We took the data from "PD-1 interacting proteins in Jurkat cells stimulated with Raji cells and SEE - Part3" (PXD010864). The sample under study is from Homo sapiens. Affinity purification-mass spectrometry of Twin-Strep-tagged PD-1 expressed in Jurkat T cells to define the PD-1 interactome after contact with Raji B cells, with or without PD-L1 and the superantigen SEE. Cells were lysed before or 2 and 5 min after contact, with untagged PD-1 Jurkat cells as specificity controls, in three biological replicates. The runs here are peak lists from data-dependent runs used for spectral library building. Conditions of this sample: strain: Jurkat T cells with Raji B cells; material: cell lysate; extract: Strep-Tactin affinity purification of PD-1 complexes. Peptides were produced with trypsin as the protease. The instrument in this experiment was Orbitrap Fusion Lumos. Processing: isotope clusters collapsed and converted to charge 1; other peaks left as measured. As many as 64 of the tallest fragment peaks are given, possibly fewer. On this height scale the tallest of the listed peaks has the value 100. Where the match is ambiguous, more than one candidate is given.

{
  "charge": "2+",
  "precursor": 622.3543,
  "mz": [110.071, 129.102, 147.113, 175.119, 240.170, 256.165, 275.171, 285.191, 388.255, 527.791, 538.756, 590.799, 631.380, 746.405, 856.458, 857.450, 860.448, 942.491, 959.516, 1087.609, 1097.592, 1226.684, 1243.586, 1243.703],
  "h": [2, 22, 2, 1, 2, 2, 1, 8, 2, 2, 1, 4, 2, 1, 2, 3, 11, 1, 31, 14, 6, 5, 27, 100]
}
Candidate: (cam)-VKVNKDDIQK
Match probability: 0.75
Could also be: VK(cam)VNKDDIQK - 0.10
The site of the modification is ambiguous.
Protein's organism: Homo sapiens
Peaks accounted for, taking the likeliest candidate: y1 at 147.113, y2 at 275.171, y3 at 388.255, y6 at 746.405, y7 at 860.448, y8 at 959.516, y9 at 1087.609, b2 at 285.191, b7 at 856.458, b9 at 1097.592, y8-NH3 at 942.491, a1 at 129.102, prec at 1243.703